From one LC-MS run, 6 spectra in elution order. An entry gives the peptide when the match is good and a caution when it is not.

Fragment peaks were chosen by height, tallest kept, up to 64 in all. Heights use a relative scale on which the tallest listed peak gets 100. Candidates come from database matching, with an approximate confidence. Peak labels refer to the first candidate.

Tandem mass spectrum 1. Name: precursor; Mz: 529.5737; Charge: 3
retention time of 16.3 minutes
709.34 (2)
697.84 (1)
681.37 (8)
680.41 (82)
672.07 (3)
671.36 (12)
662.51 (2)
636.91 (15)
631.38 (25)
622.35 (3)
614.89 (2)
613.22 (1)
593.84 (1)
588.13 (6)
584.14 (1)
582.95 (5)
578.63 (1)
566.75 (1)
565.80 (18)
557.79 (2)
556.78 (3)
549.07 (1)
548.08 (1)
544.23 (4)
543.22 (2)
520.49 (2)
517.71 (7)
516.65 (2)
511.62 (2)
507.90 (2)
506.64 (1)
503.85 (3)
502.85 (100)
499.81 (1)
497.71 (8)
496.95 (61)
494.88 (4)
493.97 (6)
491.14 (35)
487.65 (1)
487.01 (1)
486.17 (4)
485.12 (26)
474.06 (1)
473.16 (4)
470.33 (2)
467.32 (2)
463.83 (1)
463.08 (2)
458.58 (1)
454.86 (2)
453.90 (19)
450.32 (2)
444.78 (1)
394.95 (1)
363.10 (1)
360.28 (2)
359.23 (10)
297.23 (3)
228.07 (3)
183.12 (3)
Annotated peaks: 228.07 = b2, 359.23 = y3, 360.28 = y3 M+1, 453.90 = y8-H3PO4++ or y11+++, 467.32 = b8++, 485.12 = b5-H3PO4, 486.17 = b5-H3PO4 M+1, 496.95 = precursor-H3PO4+++, 502.85 = y8++, 544.23 = y9-H3PO4++, 565.80 = b10-H3PO4++, 631.38 = y11-H3PO4++, 636.91 = y10++, 671.36 = y11-H2O++, 680.41 = y11++ or b6
Best candidate: VKSST[Phospho]PPRQS[Phospho]PSR
Probability correct: 70%
Lower-ranked matches: VKSS[Phospho]TPPRQS[Phospho]PSR (confidence 15%); VKS[Phospho]STPPRQS[Phospho]PSR (confidence 10%)
Source protein: Serine/arginine repetitive matrix protein 2 (Srrm2, Q8BTI8)

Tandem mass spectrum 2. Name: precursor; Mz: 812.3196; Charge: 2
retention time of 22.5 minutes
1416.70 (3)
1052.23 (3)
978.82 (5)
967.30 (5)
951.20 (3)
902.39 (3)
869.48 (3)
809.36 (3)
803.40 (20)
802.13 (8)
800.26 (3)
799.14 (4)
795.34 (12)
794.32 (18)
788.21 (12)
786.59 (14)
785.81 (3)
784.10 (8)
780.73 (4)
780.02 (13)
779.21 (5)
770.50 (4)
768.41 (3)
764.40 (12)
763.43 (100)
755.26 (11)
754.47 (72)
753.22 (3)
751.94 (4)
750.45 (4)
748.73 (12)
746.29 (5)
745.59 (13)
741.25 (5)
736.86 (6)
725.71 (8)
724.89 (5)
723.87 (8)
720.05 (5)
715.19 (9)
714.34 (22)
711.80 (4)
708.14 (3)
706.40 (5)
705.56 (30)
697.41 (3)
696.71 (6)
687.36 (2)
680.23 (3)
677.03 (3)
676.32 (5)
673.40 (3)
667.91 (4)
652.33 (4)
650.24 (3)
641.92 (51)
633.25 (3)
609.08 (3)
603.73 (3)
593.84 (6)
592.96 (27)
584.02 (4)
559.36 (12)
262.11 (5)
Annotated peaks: 262.11 = y2, 559.36 = y5, 592.96 = y11-H3PO4++, 641.92 = y11++, 720.05 = y13-H3PO4++, 725.71 = y12++ or b13++, 763.43 = precursor-H3PO4++, 803.40 = precursor-H2O++, 902.39 = y8-H3PO4, 967.30 = b9-H3PO4
Best candidate: SSS[Phospho]PGQHHS[Phospho]PLSSR
Probability correct: 95%
Lower-ranked matches: none close
Calculated monoisotopic mass: 1622.6240 Da | Mass error: +0.4 ppm | Source protein: Zinc finger CCCH domain-containing protein 13 (Zc3h13, E9Q784)

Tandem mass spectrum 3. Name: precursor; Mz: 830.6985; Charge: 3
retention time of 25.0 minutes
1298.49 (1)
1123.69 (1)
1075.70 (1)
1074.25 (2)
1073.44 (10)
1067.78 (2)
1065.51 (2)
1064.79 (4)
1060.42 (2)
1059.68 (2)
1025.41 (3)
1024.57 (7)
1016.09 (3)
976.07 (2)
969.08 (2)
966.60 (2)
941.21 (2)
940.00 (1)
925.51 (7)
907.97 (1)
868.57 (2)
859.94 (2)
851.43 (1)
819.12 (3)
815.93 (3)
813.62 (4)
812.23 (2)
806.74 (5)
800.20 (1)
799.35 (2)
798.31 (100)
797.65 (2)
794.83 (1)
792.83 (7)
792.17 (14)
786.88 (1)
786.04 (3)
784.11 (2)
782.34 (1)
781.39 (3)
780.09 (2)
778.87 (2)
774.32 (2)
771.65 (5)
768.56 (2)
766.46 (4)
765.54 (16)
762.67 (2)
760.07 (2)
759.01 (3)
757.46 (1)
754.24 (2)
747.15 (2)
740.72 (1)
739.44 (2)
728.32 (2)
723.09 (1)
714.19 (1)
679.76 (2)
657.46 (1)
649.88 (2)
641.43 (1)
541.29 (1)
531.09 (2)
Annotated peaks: 781.39 = b8-H3PO4, 782.34 = b8-H3PO4 M+1, 792.83 = y17-H3PO4++, 798.31 = precursor-H3PO4+++, 925.51 = y18++, 1024.57 = y21-H3PO4++, 1073.44 = y21++
Best candidate: SEKPAQS[Phospho]ASS[Phospho]PEATSGSAGPVEKK
Probability correct: 50%
Lower-ranked matches: SEKPAQSAS[Phospho]S[Phospho]PEATSGSAGPVEKK (confidence 30%); SEKPAQS[Phospho]AS[Phospho]SPEATSGSAGPVEKK (confidence 5%)
Source protein: Histone-lysine N-methyltransferase NSD3 (Nsd3, Q6P2L6)

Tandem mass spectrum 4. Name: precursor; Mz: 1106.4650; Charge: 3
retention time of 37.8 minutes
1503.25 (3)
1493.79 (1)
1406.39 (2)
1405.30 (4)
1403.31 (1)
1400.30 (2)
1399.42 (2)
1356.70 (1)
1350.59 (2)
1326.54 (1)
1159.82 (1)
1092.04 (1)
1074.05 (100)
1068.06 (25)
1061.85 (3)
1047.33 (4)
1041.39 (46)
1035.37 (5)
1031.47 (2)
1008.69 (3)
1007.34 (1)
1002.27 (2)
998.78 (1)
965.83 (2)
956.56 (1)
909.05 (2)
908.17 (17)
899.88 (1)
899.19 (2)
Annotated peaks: 908.17 = y15++, 1074.05 = precursor-H3PO4+++
Best candidate: LYQDTRGS[Phospho]YGS[Phospho]DPEEEEYRQQLAAHSK
Probability correct: 15%
Lower-ranked matches: LYQDT[Phospho]RGS[Phospho]YGSDPEEEEYRQQLAAHSK (confidence 15%); LYQDT[Phospho]RGSYGS[Phospho]DPEEEEYRQQLAAHSK (confidence 10%); LYQDTRGS[Phospho]Y[Phospho]GSDPEEEEYRQQLAAHSK (confidence 5%)

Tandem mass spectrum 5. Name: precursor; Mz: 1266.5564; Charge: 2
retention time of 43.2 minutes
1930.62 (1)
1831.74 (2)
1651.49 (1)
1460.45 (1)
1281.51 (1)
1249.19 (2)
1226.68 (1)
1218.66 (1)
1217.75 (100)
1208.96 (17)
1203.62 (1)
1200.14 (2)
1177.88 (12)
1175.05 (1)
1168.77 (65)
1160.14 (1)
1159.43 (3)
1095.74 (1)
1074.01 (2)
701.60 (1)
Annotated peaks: 1074.01 = b18-H3PO4++, 1217.75 = precursor-H3PO4++, 1831.74 = b14
Best candidate: LQRPKEES[Phospho]S[Phospho]EDENEVSNILR
Probability correct: 45%
Lower-ranked matches: LQRPKEESS[Phospho]EDENEVS[Phospho]NILR (confidence 5%); LQRPKEES[Phospho]SEDENEVS[Phospho]NILR (confidence 5%)

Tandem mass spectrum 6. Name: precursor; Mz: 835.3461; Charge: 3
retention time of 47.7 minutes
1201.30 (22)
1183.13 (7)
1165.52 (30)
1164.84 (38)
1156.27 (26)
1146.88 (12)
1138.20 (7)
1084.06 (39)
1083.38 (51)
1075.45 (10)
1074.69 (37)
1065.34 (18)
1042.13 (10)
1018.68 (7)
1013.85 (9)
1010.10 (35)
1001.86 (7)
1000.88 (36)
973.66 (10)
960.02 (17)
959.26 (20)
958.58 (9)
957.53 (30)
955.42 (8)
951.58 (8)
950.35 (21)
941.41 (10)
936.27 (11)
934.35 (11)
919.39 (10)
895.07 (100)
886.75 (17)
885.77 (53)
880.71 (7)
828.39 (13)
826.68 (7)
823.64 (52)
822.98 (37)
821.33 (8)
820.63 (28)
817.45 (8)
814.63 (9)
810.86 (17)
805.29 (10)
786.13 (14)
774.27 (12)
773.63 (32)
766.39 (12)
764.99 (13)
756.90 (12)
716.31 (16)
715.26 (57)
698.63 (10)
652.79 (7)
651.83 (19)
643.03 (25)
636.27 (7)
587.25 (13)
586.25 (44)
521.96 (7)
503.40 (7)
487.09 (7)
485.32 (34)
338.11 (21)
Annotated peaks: 338.11 = y2, 485.32 = y3, 487.09 = b8++, 586.25 = y4, 651.83 = b11++, 715.26 = y5, 716.31 = y5 M+1, 773.63 = b13++, 823.64 = y13++, 828.39 = y6, 885.77 = b15-H2O++, 895.07 = b15++, 950.35 = b16-H2O++, 955.42 = b8-H2O, 957.53 = y7, 958.58 = y7 M+1, 959.26 = b16++, 1000.88 = b17-H2O++, 1010.10 = b17++, 1083.38 = b18++, 1164.84 = b19++, 1201.30 = y9
Best candidate: EC[Carbamidomethyl]DHSQTDSLEDEEIETFYR with an M+1 precursor
Probability correct: 90%
Lower-ranked matches: none close
Calculated monoisotopic mass: 2502.0129 Da

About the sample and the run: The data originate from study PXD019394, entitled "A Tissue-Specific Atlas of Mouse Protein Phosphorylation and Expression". The sample was taken from Mus musculus. Part of a tissue atlas of mouse protein expression and phosphorylation across nine tissues. These runs hold brain protein expression profiled by GeLC-MS, with 12 gel slices, and testis phosphoproteome profiled by SCX fractionation and IMAC enrichment, with 12 fractions each injected twice. Experimental condition: run type: fraction series; material: testis; extract: phosphopeptides, SCX-IMAC enrichment; fraction: 11. The protease here was trypsin. The spectra come from LTQ Orbitrap, and fragmentation was by CID. Fragment m/z values are accurate only to about 0.5.